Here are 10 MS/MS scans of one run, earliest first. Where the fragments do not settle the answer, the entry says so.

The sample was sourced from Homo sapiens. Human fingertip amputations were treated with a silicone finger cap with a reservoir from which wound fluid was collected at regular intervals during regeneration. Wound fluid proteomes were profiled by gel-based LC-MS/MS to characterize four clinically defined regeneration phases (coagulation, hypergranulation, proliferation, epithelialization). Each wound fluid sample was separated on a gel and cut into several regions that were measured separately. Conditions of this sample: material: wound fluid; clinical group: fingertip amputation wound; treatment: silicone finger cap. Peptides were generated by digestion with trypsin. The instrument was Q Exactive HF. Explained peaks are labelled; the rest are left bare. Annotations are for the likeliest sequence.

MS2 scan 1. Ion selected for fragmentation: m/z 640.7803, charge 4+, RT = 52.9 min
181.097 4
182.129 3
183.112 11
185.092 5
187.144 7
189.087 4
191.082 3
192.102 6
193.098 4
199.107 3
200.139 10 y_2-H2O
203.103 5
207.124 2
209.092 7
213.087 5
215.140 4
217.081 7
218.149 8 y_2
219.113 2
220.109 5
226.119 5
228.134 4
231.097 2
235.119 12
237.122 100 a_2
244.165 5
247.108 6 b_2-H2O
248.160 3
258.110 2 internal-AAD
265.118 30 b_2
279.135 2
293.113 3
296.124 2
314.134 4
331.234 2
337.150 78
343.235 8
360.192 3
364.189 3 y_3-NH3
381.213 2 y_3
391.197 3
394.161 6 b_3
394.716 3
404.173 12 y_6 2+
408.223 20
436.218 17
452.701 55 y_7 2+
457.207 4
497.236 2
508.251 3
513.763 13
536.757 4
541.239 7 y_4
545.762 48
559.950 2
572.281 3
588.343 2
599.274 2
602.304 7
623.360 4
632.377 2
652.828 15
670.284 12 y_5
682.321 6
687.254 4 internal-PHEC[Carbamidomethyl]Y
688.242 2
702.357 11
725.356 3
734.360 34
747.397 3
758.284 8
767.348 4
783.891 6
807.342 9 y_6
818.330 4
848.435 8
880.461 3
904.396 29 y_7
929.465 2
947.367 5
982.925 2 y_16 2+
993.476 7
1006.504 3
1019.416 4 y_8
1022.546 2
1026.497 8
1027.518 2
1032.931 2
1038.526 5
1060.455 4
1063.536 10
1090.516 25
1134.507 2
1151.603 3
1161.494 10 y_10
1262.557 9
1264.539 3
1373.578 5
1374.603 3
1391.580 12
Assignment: TYETTLEK[Trimethyl]C[Carbamidomethyl]C[Carbamidomethyl]AAADPHEC[Carbamidomethyl]YAK (0.80)

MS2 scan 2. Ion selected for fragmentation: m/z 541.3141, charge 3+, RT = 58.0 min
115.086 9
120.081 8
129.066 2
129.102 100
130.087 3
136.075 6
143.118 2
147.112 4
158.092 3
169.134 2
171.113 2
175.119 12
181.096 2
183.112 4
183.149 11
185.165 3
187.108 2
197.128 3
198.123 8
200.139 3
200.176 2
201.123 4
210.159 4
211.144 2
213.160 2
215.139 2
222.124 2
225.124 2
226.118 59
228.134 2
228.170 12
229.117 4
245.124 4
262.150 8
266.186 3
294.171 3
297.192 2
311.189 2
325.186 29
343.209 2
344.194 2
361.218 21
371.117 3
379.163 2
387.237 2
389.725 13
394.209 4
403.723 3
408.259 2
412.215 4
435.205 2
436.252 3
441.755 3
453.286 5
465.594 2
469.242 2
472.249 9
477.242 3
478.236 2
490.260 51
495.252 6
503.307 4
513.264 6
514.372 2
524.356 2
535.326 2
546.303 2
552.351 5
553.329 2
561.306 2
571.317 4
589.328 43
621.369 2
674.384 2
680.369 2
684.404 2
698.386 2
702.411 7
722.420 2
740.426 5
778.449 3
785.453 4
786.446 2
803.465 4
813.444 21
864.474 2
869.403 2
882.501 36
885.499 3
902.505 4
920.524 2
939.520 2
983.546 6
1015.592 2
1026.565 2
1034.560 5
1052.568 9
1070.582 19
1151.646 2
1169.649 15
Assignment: unidentified

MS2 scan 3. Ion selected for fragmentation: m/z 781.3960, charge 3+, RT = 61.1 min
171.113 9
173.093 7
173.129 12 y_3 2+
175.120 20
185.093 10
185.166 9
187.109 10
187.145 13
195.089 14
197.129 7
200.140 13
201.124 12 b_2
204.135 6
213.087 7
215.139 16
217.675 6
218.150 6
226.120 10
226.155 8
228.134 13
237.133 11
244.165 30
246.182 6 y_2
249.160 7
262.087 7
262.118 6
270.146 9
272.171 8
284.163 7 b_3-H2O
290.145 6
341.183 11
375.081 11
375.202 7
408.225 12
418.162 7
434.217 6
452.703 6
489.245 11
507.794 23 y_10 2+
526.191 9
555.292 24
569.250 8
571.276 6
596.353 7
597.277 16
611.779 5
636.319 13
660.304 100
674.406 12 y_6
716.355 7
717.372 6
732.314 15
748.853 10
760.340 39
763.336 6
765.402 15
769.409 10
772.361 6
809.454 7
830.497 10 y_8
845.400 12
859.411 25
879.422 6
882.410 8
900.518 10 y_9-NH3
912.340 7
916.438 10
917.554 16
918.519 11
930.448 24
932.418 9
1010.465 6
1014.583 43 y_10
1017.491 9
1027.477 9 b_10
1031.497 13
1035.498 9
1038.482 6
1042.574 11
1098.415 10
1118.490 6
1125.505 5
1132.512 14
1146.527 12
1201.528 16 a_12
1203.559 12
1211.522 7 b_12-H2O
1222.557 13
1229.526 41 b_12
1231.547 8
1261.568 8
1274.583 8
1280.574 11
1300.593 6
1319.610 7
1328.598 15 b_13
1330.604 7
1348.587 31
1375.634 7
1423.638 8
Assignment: VTTVASHTS[Formyl]DSDVPSGVTEVVVK (0.15); alternatively VTTVAS[Formyl]HTSDSDVPSGVTEVVVK (0.10); alternatively VTTVASHT[Formyl]SDSDVPSGVTEVVVK (0.10)
The fragments leave the site open.

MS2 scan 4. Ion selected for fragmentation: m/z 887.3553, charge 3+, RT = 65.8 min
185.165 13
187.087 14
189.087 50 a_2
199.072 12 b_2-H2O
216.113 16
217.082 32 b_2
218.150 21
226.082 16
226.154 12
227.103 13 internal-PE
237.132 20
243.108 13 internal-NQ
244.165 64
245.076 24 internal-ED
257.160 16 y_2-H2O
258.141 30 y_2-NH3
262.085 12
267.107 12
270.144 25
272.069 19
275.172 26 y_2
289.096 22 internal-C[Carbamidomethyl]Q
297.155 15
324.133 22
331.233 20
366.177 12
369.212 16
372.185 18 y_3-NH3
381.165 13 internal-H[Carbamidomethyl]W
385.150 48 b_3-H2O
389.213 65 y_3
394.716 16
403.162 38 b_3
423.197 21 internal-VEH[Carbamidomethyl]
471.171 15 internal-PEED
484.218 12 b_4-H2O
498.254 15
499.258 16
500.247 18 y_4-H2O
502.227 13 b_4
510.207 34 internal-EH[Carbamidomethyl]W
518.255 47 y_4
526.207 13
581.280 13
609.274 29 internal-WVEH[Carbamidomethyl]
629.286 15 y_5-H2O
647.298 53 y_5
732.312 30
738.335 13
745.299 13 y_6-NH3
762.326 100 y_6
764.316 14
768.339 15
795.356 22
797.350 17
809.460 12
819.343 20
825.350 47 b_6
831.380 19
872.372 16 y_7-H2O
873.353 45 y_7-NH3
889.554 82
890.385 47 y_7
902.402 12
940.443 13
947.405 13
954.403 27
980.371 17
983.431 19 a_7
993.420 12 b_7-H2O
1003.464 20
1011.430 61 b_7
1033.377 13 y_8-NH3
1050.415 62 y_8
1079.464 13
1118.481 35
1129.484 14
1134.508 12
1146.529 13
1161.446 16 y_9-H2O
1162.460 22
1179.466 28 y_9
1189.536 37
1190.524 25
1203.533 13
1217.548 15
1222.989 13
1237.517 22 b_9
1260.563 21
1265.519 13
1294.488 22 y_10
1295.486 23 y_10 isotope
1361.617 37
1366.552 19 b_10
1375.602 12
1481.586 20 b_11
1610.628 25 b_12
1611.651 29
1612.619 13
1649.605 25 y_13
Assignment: DTWVEH[Carbamidomethyl]WPEEDEC[Carbamidomethyl]QDEENQK (0.45); alternatively DTWVE[Carbamidomethyl]HWPEEDEC[Carbamidomethyl]QDEENQK (0.30)
The fragments leave the site open.

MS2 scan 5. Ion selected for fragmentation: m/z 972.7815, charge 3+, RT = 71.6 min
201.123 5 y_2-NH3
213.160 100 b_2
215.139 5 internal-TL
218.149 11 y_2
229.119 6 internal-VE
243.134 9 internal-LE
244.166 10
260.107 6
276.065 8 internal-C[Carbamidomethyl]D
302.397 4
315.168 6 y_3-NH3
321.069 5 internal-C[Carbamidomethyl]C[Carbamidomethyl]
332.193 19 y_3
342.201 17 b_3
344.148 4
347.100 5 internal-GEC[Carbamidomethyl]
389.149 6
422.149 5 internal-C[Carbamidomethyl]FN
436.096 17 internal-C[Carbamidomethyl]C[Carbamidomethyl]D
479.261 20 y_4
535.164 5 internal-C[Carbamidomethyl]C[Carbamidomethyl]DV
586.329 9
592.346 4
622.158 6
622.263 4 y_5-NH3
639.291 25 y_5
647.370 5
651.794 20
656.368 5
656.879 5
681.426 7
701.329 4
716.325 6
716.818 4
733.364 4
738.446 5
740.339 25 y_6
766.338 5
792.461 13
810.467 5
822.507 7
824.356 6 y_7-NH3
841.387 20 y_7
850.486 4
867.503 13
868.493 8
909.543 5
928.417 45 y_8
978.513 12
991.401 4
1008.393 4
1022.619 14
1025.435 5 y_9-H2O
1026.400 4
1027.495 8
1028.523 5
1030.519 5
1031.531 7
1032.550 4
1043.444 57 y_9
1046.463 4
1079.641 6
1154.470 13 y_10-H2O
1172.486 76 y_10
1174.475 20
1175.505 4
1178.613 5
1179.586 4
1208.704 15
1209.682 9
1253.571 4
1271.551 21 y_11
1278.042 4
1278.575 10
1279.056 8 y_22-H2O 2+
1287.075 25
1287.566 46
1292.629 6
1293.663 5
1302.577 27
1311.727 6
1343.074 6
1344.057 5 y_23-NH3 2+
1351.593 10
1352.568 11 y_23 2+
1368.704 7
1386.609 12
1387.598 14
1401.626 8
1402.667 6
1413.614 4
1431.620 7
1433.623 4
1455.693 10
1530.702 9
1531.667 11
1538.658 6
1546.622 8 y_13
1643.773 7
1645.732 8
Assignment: VLEPTLK[Carbamyl]SLGEC[Carbamidomethyl]C[Carbamidomethyl]DVEDSTTC[Carbamidomethyl]FNAK (0.90)

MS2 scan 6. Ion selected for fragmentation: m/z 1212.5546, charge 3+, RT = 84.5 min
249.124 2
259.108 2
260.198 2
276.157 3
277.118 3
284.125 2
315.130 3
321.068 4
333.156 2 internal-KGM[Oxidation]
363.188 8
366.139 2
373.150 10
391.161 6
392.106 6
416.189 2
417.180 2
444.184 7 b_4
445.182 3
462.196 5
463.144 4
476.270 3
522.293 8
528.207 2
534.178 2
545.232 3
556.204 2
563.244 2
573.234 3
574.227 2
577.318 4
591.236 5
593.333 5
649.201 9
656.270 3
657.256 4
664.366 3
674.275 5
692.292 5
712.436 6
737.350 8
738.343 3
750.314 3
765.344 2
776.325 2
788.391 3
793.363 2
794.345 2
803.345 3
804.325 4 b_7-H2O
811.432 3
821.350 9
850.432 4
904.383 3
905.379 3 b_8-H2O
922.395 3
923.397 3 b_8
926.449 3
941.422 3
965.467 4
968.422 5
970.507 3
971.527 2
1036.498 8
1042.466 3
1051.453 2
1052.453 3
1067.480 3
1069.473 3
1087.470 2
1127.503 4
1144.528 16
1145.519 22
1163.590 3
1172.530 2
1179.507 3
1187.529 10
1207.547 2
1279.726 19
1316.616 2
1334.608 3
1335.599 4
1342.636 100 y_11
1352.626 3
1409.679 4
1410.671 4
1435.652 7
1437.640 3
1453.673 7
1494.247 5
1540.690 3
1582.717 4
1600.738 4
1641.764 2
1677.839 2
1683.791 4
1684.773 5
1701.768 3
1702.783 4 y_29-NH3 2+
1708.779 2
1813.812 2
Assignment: NPMTNYTTVPQEFMDHSISPFMRKGM[Oxidation]AGDWK via the M+3 peak (0.10); alternatively NPMTNYTTVPQEFM[Oxidation]DHSISPFMRKGMAGDWK via the M+3 peak (0.10); alternatively NPMTNYTTVPQEFMDHSISPFM[Oxidation]RKGMAGDWK via the M+3 peak (0.10)
The fragments leave the site open.

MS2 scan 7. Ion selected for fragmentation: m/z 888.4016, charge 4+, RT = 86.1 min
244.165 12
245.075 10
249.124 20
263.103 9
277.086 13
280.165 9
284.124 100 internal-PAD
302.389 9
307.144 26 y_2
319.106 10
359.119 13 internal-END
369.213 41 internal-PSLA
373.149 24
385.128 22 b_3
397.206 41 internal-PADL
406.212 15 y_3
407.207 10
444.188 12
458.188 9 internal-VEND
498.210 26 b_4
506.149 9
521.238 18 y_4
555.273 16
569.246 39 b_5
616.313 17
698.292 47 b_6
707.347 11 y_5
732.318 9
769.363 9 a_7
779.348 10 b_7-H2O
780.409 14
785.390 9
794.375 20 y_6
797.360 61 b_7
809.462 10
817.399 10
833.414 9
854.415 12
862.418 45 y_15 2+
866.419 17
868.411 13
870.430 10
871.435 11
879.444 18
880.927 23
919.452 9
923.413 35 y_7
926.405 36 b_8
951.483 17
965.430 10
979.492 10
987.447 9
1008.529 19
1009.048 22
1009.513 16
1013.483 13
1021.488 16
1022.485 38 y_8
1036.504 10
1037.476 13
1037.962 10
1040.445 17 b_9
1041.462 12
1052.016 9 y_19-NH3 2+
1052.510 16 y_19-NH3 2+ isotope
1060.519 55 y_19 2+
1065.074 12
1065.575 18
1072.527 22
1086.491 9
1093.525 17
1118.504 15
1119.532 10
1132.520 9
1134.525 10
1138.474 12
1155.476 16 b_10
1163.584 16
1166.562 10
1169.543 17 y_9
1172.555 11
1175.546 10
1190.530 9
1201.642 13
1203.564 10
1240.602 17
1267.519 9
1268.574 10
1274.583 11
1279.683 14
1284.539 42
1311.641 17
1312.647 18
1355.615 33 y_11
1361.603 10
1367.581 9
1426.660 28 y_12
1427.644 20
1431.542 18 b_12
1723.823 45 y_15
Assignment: SHC[Carbamidomethyl]IAEVENDEM[Oxidation]PADLPSLAADFVESK[Carboxymethyl]DVC[Carbamidomethyl]K (0.75)

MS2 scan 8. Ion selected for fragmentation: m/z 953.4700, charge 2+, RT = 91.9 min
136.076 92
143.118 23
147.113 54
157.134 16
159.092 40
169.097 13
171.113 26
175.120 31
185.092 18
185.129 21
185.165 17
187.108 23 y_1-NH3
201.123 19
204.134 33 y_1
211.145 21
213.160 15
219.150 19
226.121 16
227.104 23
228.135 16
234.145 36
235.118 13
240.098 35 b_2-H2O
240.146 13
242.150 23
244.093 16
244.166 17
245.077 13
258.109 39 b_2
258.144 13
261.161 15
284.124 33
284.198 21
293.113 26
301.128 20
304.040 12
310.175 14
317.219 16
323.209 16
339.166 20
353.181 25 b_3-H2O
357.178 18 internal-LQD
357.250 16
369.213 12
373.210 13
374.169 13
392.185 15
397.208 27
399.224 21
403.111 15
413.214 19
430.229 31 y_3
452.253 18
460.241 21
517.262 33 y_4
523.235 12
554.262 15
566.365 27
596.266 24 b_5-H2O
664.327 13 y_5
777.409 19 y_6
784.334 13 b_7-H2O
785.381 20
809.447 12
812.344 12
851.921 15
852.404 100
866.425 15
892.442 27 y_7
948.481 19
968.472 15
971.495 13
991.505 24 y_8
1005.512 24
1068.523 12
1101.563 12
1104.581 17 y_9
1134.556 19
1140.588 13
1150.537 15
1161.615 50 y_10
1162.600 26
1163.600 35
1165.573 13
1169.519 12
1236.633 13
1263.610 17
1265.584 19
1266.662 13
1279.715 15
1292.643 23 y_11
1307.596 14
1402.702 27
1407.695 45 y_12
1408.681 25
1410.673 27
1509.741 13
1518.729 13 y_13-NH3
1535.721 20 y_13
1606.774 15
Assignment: EQLQDMGLVDLFSPEK[Carbamidomethyl] (0.35); alternatively EQLQDMGLVDLFSPE[Carbamidomethyl]K (0.25)
The fragments leave the site open.

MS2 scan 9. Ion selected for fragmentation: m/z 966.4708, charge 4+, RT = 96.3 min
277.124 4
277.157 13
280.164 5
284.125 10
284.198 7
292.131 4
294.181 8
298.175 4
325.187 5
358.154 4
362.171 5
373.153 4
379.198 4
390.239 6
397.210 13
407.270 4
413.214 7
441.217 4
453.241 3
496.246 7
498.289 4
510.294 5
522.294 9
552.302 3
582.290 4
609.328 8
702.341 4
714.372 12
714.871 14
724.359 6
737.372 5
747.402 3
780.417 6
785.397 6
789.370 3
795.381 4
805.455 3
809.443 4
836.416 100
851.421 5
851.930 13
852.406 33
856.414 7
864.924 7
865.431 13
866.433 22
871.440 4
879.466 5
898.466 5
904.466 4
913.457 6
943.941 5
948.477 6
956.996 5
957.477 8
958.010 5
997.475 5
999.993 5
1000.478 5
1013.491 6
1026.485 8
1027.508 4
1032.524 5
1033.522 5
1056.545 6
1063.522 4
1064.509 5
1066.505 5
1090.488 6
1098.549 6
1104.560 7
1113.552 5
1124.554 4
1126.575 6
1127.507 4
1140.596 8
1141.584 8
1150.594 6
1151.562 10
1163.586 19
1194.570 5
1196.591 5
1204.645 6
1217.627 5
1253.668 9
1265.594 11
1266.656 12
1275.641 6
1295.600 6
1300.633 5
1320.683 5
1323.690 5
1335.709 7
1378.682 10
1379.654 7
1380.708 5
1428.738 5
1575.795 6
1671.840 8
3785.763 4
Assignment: no peptide assigned

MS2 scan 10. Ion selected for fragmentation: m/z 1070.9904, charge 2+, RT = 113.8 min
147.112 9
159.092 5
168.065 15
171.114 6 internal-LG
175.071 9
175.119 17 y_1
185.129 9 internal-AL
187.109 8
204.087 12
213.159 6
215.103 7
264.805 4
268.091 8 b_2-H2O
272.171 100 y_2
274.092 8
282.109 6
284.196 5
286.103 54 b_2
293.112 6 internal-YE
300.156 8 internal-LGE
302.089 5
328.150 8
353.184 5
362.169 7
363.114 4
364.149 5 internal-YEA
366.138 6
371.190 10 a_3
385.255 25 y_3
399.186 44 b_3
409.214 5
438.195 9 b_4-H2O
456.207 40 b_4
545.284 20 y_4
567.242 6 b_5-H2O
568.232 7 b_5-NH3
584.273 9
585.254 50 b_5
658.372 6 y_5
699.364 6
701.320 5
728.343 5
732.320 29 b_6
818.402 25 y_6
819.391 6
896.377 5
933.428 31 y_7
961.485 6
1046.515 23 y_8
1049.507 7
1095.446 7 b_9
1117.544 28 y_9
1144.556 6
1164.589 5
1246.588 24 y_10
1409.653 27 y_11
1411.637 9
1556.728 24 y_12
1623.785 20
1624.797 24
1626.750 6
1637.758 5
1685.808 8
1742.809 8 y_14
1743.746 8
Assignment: [Formyl]-EQLGEFYEALDC[Carbamidomethyl]LC[Carbamidomethyl]IPR (0.90)